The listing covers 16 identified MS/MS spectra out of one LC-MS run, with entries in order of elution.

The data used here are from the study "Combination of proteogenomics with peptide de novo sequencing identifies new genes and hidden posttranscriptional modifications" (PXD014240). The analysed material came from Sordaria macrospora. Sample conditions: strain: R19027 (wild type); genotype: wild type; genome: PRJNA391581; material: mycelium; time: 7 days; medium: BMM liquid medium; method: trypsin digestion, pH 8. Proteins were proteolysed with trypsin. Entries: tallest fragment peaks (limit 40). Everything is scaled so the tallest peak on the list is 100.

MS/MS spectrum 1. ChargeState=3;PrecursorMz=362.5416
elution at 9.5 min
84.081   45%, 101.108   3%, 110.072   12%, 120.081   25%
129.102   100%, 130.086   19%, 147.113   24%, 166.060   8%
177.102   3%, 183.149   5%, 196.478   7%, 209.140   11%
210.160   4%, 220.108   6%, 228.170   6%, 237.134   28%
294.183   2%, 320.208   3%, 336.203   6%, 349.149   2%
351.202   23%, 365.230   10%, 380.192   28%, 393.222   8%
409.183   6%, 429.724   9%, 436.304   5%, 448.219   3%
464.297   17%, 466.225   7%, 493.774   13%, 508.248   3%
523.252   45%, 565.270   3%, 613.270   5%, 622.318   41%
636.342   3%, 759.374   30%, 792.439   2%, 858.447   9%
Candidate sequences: {"VKVHVGDGFK": "99%"}
Cleavages seen: 9 of 9 | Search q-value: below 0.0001 | Observed mass: 1084.603 Da
Peak assignments: 84.081 [immonium K-NH3] | 101.108 [immonium K] | 110.072 [immonium H] | 120.081 [immonium F] | 129.102 [y1-H2O] | 130.086 [y1-NH3] | 147.113 [y1] | 209.140 [int VH-CO] | 210.160 [b2-H2O] | 228.170 [b2] | 237.134 [int VH] | 294.183 [y2] | 336.203 [int VHV] | 351.202 [y3] | 365.230 [int KVH] | 380.192 [y7(2+)] | 393.222 [int VHVG] | 409.183 [int HVGD] | 429.724 [y8(2+)] | 436.304 [a4] | 448.219 [y4-H2O] | 464.297 [b4] | 466.225 [y4] | 493.774 [y9(2+)] | 523.252 [y5] | 622.318 [y6] | 759.374 [y7] | 792.439 [b8] | 858.447 [y8]

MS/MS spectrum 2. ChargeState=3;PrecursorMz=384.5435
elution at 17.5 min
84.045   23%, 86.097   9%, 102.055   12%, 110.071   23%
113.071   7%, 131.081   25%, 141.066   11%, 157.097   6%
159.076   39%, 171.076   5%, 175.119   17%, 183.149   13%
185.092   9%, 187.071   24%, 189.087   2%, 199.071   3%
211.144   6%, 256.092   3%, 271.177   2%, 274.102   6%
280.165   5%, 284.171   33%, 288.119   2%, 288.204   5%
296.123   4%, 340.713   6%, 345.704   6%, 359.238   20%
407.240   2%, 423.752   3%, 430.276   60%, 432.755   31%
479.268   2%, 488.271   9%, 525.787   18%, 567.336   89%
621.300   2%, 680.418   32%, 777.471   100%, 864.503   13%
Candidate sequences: {"TGESPLHAAIR": "99%"}
Cleavages seen: 10 of 10 | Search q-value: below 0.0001 | Observed mass: 1150.609 Da
Peak assignments: 84.045 [immonium E-H2O] | 86.097 [immonium L/I] | 102.055 [immonium E] | 110.071 [immonium H] | 131.081 [a2] | 141.066 [b2-H2O] | 157.097 [int SP-CO] | 159.076 [b2] | 175.119 [y1] | 183.149 [int PL-CO] | 185.092 [int SP] | 187.071 [int GE] | 211.144 [int PL] | 256.092 [int GES-H2O] | 271.177 [y2-NH3] | 274.102 [int GES] | 284.171 [y5(2+)] | 288.119 [b3] | 288.204 [y2] | 340.713 [y6(2+)] | 359.238 [y3] | 423.752 [y8-H2O(2+)] | 430.276 [y4] | 432.755 [y8(2+)] | 488.271 [y9-H2O(2+)] | 525.787 [y10(2+)] | 567.336 [y5] | 680.418 [y6] | 777.471 [y7] | 864.503 [y8]

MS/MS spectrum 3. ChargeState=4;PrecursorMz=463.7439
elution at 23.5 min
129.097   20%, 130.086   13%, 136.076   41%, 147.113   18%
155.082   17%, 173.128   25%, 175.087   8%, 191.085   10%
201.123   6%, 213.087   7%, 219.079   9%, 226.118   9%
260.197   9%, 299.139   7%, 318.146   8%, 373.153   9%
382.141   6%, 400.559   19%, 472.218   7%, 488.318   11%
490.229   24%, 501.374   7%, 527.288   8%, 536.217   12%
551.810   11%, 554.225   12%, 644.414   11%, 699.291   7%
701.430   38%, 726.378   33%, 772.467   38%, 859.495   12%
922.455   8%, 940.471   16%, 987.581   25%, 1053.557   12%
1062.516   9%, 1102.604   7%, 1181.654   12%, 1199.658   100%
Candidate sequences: {"M[Oxidation]AYTAVPDKENDKLIK": "99%"}
Cleavages seen: 10 of 15 | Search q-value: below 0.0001 | Observed mass: 1850.946 Da
Peak assignments: 130.086 [y1-NH3] | 136.076 [immonium Y] | 147.113 [y1] | 191.085 [a2] | 213.087 [int PD] | 219.079 [b2] | 260.197 [y2] | 318.146 [b3-CH4SO] | 382.141 [b3] | 400.559 [y10(3+)] | 490.229 [b5-CH4SO] | 501.374 [y4] | 536.217 [b5-H2O] | 551.810 [y9(2+)] | 554.225 [b5] | 699.291 [int PDKEND] | 859.495 [y7] | 987.581 [y8] | 1102.604 [y9] | 1181.654 [y10-H2O] | 1199.658 [y10]
Looks chimeric with: GPAGGVITVR (2+), giving 155.082 [b2] | 226.118 [b3] | 488.318 [y4] | 701.430 [y7] | 772.467 [y8]

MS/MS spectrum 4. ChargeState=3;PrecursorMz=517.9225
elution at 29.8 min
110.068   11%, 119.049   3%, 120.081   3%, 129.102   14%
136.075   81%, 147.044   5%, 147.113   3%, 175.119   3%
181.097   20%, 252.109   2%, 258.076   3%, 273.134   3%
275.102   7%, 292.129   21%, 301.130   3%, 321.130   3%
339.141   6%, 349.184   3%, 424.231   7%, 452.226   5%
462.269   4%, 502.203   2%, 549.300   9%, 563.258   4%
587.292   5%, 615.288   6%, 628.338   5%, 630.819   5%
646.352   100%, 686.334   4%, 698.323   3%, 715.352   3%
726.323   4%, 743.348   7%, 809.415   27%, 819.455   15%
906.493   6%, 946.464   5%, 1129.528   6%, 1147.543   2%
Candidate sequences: {"YQISNHYPSLSSR": "99%"}
Cleavages seen: 8 of 12 | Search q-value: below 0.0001 | Observed mass: 1550.746 Da
Peak assignments: 136.075 [immonium Y] | 175.119 [y1] | 252.109 [int NH] | 273.134 [int HY-CO] | 275.102 [b2-NH3] | 292.129 [b2] | 301.130 [int HY] | 321.130 [int SNH-H2O] | 339.141 [int SNH] | 349.184 [y3] | 452.226 [int ISNH] | 462.269 [y4] | 502.203 [int SNHY] | 549.300 [y5] | 628.338 [y6-H2O] | 630.819 [y11(2+)] | 646.352 [y6] | 686.334 [y12-NH3(2+)] | 715.352 [a6] | 726.323 [b6-NH3] | 743.348 [b6] | 809.415 [y7] | 1129.528 [y10-H2O] | 1147.543 [y10]

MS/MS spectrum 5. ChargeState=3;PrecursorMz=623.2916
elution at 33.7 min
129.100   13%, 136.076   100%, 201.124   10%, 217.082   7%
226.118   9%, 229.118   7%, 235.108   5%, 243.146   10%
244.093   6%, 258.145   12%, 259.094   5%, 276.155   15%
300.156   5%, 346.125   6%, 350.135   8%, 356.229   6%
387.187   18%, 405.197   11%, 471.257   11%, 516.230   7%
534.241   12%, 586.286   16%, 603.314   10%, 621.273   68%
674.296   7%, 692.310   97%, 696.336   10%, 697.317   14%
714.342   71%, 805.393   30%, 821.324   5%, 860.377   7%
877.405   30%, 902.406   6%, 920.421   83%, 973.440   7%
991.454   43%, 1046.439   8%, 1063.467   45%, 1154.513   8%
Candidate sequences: {"NKLDDQYADLASEEEK": "99%"}
Cleavages seen: 13 of 15 | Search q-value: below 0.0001 | Observed mass: 1866.853 Da
Peak assignments: 136.076 [immonium Y] | 201.124 [int LD-CO] | 217.082 [int SE] | 226.118 [b2-NH3] | 229.118 [int LD] | 235.108 [int YA] | 243.146 [b2] | 244.093 [int DQ] | 258.145 [y2-H2O] | 259.094 [int EE] | 276.155 [y2] | 300.156 [int ADL] | 346.125 [int SEE] | 350.135 [int YAD] | 356.229 [b3] | 387.187 [y3-H2O] | 405.197 [y3] | 471.257 [b4] | 516.230 [y4-H2O] | 534.241 [y4] | 586.286 [b5] | 621.273 [y5] | 674.296 [y6-H2O] | 692.310 [y6] | 696.336 [b6-H2O] | 697.317 [b6-NH3] | 714.342 [b6] | 805.393 [y7] | 860.377 [b7-NH3] | 877.405 [b7] | 902.406 [y8-H2O] | 920.421 [y8] | 973.440 [y9-H2O] | 991.454 [y9] | 1046.439 [b9-NH3] | 1063.467 [b9] | 1154.513 [y10]

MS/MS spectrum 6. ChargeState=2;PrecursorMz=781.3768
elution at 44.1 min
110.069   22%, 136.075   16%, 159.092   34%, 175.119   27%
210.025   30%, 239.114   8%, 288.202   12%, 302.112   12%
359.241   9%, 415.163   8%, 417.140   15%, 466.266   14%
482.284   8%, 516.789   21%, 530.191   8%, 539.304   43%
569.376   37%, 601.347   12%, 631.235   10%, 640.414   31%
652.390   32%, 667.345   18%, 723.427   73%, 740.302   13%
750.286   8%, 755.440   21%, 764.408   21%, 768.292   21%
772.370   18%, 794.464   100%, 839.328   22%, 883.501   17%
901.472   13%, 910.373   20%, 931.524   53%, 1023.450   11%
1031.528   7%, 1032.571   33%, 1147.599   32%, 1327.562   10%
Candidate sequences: {"[Acetyl]-ADWDTHAALGGHLR": "99%"}
Cleavages seen: 11 of 13 | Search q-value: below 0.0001 | Observed mass: 1560.739 Da
Peak assignments: 110.069 [immonium H] | 159.092 [immonium W] | 175.119 [y1] | 239.114 [int TH] | 288.202 [y2] | 302.112 [int DW] | 415.163 [b3] | 417.140 [int DWD] | 466.266 [y9(2+)] | 482.284 [y4] | 516.789 [y10(2+)] | 530.191 [b4] | 539.304 [y5] | 631.235 [b5] | 652.390 [y6] | 667.345 [y12(2+)] | 723.427 [y7] | 740.302 [a6] | 750.286 [b6-H2O] | 768.292 [b6] | 772.370 [p-H2O(2+)] | 794.464 [y8] | 839.328 [b7] | 910.373 [b8] | 931.524 [y9] | 1023.450 [b9] | 1032.571 [y10] | 1147.599 [y11]

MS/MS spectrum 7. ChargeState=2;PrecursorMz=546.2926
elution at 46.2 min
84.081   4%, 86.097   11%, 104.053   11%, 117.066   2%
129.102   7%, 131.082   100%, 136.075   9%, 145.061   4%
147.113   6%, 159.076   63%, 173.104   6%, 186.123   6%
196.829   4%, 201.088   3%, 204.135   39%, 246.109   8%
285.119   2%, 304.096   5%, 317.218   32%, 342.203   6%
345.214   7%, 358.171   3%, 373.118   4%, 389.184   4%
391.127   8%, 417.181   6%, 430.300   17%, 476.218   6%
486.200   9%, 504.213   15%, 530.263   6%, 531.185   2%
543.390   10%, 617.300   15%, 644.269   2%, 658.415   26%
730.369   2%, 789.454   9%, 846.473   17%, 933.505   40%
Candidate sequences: {"SASGMDIIIGK": "99%"}
Cleavages seen: 9 of 10 | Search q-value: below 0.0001 | Observed mass: 1090.571 Da
Peak assignments: 84.081 [immonium K-NH3] | 86.097 [immonium L/I] | 104.053 [immonium M] | 117.066 [int SG-CO] | 129.102 [y1-H2O] | 131.082 [a2] | 145.061 [int SG] | 147.113 [y1] | 159.076 [b2] | 186.123 [y2-H2O] | 204.135 [y2] | 246.109 [b3] | 285.119 [b4-H2O] | 304.096 [int GMD] | 317.218 [y3] | 342.203 [int DII] | 391.127 [int SGMD] | 417.181 [int GMDI] | 430.300 [y4] | 531.185 [b6-H2O] | 543.390 [y5] | 644.269 [b7-H2O] | 658.415 [y6] | 789.454 [y7] | 846.473 [y8] | 933.505 [y9]

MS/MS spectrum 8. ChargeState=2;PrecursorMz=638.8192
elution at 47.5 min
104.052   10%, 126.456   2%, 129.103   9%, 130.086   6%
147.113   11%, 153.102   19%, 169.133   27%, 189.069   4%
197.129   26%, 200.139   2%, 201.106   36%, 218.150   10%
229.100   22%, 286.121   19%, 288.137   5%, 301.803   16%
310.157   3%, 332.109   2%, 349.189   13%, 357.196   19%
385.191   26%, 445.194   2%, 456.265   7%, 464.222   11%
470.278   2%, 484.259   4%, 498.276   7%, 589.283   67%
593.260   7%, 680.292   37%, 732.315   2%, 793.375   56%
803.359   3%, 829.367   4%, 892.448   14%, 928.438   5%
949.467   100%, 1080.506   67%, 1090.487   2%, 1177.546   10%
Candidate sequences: {"VPMGVLSEDMAK": "99%"}
Cleavages seen: 11 of 11 | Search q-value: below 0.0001 | Observed mass: 1275.624 Da
Peak assignments: 104.052 [immonium M] | 129.103 [y1-H2O] | 130.086 [y1-NH3] | 147.113 [y1] | 169.133 [a2] | 189.069 [int MG] | 197.129 [b2] | 200.139 [y2-H2O] | 201.106 [int PM-CO] | 218.150 [y2] | 229.100 [int PM] | 286.121 [int PMG] | 288.137 [int MGV] | 310.157 [b3-H2O] | 332.109 [int SED] | 349.189 [y3] | 357.196 [a4] | 385.191 [b4] | 445.194 [int LSED] | 456.265 [a5] | 464.222 [y4] | 484.259 [b5] | 498.276 [int PMGVL] | 589.283 [y11(2+)] | 593.260 [y5] | 680.292 [y6] | 793.375 [y7] | 892.448 [y8] | 928.438 [b9] | 949.467 [y9] | 1080.506 [y10]

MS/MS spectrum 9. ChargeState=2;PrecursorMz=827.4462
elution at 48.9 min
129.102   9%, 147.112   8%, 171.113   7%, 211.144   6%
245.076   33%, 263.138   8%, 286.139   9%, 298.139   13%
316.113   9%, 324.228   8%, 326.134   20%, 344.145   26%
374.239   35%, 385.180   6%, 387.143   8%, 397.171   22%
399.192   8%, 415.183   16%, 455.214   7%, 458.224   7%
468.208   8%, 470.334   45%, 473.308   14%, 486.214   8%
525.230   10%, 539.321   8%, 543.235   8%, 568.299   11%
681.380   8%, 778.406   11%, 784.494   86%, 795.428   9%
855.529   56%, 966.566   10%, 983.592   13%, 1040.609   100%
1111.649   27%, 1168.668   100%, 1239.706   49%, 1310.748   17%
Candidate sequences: {"EDVAAGAGQAPTLVGAVK": "99%"}
Cleavages seen: 12 of 17 | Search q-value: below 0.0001 | Observed mass: 1652.878 Da
Peak assignments: 129.102 [y1-H2O] | 147.112 [y1] | 171.113 [int VA] | 245.076 [b2] | 286.139 [int DVA] | 326.134 [b3-H2O] | 344.145 [b3] | 374.239 [y4] | 397.171 [b4-H2O] | 415.183 [b4] | 458.224 [a5] | 468.208 [b5-H2O] | 473.308 [y5] | 486.214 [b5] | 525.230 [b6-H2O] | 539.321 [int PTLVGA] | 543.235 [b6] | 784.494 [y8] | 855.529 [y9] | 966.566 [y10-NH3] | 983.592 [y10] | 1040.609 [y11] | 1111.649 [y12] | 1168.668 [y13] | 1239.706 [y14] | 1310.748 [y15]

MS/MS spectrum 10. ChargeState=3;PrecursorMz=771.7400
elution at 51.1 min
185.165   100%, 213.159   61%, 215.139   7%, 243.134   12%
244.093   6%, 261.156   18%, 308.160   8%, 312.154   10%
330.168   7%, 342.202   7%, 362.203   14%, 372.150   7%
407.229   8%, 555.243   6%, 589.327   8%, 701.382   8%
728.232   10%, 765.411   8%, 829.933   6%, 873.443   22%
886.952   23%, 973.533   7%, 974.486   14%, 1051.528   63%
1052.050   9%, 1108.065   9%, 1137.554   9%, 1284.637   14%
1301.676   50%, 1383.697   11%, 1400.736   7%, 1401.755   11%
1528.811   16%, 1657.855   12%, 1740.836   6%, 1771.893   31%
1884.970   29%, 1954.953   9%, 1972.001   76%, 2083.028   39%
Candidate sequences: {"VLESLNEQVGGVDRVENLTNK": "99%"}
Cleavages seen: 12 of 20 | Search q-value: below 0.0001 | Observed mass: 2312.198 Da
Peak assignments: 185.165 [a2] | 213.159 [b2] | 215.139 [int LT] | 243.134 [int LE] | 244.093 [int NE] | 261.156 [y2] | 312.154 [int LES-H2O] | 330.168 [int LES] | 342.202 [b3] | 362.203 [y3] | 372.150 [int NEQ] | 589.327 [y5] | 973.533 [y8] | 1051.528 [b10-H2O] | 1284.637 [y12-NH3] | 1301.676 [y12] | 1400.736 [y13] | 1528.811 [y14] | 1657.855 [y15] | 1771.893 [y16] | 1884.970 [y17] | 1954.953 [y18-NH3] | 1972.001 [y18] | 2083.028 [y19-H2O]

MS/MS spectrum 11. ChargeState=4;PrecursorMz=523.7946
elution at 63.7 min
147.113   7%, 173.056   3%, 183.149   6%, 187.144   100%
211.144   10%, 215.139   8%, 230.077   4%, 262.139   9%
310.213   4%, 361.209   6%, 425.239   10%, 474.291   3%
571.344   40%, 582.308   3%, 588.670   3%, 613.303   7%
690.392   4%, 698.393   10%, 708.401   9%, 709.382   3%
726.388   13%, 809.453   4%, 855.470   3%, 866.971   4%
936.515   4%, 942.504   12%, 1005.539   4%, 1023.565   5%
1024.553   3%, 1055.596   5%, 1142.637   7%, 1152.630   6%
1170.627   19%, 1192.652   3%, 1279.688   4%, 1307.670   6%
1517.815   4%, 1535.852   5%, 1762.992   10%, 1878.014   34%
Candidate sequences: {"TIDGGLNRLPLSFHPLVDK": "99%"}
Cleavages seen: 13 of 18 | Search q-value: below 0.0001 | Observed mass: 2091.149 Da
Peak assignments: 147.113 [y1] | 173.056 [int DG] | 183.149 [int LP-CO] | 187.144 [a2] | 211.144 [int LP] | 215.139 [b2] | 230.077 [int DGG] | 262.139 [y2] | 310.213 [int PLV] | 361.209 [y3] | 425.239 [int PLVD] | 474.291 [y4] | 571.344 [y5] | 690.392 [y6-H2O] | 708.401 [y6] | 855.470 [y7] | 942.504 [y8] | 1055.596 [y9] | 1152.630 [y10] | 1535.852 [y13] | 1762.992 [y16] | 1878.014 [y17]

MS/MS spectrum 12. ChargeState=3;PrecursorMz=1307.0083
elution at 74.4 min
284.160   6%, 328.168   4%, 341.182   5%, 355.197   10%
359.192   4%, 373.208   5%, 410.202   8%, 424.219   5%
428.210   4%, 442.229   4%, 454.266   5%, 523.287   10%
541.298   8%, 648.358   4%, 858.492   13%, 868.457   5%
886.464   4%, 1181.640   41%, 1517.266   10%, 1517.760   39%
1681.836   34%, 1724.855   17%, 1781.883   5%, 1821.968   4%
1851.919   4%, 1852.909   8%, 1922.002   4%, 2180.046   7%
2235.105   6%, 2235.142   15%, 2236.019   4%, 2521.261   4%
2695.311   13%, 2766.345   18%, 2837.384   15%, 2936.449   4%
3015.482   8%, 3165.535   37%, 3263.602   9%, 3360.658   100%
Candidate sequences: {"VSATLSPVMPVAASSNATPSETPSRDIAPPEPLSLEATK": "90%"}
Cleavages seen: 15 of 38 | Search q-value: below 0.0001 | Observed mass: 3918.003 Da
Peak assignments: 284.160 [int SPV] | 328.168 [int PVM] | 341.182 [b4-H2O] | 359.192 [b4] | 373.208 [int SATL] | 454.266 [b5-H2O] | 541.298 [b6-H2O] | 648.358 [y6] | 858.492 [y8] | 868.457 [b9-H2O] | 886.464 [b9] | 1181.640 [y11] | 1517.266 [y30(2+)] | 1781.883 [b19] | 1851.919 [b20-NH3] | 1852.909 [b20-NH3 13C] | 1922.002 [y18] | 2235.142 [y21] | 2521.261 [y24] | 2695.311 [y26] | 2766.345 [y27] | 2837.384 [y28] | 2936.449 [y29] | 3015.482 [y30-H2O] | 3263.602 [y32] | 3360.658 [y33]

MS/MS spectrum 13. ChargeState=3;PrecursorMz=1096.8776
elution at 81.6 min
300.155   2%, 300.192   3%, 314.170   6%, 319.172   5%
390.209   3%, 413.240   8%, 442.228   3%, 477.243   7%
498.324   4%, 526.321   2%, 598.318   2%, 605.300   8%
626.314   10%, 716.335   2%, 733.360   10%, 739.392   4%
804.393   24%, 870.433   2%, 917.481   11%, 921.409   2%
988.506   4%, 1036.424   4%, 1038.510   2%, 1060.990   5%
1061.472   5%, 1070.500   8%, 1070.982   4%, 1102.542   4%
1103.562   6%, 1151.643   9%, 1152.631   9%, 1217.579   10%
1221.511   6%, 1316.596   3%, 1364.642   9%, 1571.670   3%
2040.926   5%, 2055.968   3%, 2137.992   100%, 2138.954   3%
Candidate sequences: {"LAEVLPSPTSGVPPGSSGGSFFDNALAQQSAGSR": "90%"}
Cleavages seen: 16 of 33 | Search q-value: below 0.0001 | Observed mass: 3287.611 Da
Peak assignments: 300.155 [int AEV] | 314.170 [b3] | 319.172 [y3] | 390.209 [y4] | 413.240 [b4] | 442.228 [int PTSGV] | 477.243 [y5] | 498.324 [a5] | 526.321 [b5] | 605.300 [y6] | 716.335 [y7-NH3] | 733.360 [y7] | 804.393 [y8] | 917.481 [y9] | 988.506 [y10] | 1060.990 [y22-NH3(2+)] | 1102.542 [y11] | 1151.643 [b12] | 1217.579 [y12] | 1364.642 [y13] | 2040.926 [y21] | 2137.992 [y22]

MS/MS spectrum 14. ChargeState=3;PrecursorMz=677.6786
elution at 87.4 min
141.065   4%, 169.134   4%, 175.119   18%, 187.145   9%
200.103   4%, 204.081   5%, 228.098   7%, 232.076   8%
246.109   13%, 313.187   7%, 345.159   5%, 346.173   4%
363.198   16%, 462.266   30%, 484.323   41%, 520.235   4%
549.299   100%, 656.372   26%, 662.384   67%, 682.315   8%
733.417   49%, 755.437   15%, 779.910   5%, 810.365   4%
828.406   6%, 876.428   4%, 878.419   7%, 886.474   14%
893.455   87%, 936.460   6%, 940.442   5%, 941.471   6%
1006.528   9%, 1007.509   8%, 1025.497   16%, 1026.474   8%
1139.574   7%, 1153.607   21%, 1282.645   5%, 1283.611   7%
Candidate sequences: {"SGTIDFKEFIC[Carbamidomethyl]ALSVTSR": "99%"}
Cleavages seen: 11 of 17 | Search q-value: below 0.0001 | Observed mass: 2030.014 Da
Peak assignments: 175.119 [y1] | 204.081 [int C[Carbamidomethyl]A-CO] | 228.098 [b3-H2O] | 232.076 [int C[Carbamidomethyl]A] | 246.109 [b3] | 345.159 [int IC[Carbamidomethyl]A] | 346.173 [y3-NH3] | 363.198 [y3] | 462.266 [y4] | 549.299 [y5] | 662.384 [y6] | 733.417 [y7] | 828.406 [y14-NH3(2+)] | 876.428 [y8-NH3] | 878.419 [b8] | 893.455 [y8] | 1006.528 [y9] | 1025.497 [b9] | 1153.607 [y10] | 1282.645 [y11]

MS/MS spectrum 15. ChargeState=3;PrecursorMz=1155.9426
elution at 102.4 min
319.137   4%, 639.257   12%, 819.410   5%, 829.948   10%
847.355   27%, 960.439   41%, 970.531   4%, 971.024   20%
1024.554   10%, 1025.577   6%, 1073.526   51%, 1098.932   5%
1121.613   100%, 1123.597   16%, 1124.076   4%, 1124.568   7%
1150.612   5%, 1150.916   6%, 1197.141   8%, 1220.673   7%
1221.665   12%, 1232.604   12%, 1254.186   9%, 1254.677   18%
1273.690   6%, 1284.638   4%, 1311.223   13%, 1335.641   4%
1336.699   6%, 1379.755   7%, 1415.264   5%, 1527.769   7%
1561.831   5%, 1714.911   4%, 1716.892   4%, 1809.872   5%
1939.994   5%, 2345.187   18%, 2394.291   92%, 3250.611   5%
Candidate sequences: {"[Acetyl]-MFGNFAHLIPLATAPQGPPKDVPPPTPVNFPR": "90%"}
Cleavages seen: 9 of 31 | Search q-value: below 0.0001 | Observed mass: 3464.806 Da
Peak assignments: 319.137 [int FGN] | 639.257 [b5] | 847.355 [b7] | 960.439 [b8] | 970.531 [y18(2+)] | 1024.554 [y9] | 1073.526 [b9] | 1121.613 [y10] | 1123.597 [b21(2+)] | 1197.141 [y23(2+)] | 1220.673 [y11] | 1336.699 [b12-H2O] | 1714.911 [y16] | 2345.187 [b22]

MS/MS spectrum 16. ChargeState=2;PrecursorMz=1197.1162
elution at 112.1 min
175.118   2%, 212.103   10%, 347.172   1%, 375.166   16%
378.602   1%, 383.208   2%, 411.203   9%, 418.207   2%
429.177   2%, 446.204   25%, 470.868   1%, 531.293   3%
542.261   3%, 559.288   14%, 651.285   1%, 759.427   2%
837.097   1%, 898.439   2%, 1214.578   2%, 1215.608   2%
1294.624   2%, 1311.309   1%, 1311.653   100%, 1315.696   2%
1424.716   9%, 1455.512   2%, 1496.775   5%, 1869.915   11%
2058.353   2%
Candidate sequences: {"[Gln->pyro-Glu]-QWIIPNYALPPNEDQTEILR": "90%"}
Cleavages seen: 8 of 19 | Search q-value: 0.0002 | Observed mass: 2392.218 Da
Peak assignments: 175.118 [y1] | 212.103 [int PN] | 375.166 [int PNY] | 383.208 [a3] | 411.203 [b3] | 759.427 [y6] | 898.439 [b7] | 1214.578 [y10] | 1294.624 [y11-NH3] | 1311.653 [y11] | 1424.716 [y12] | 1869.915 [y16]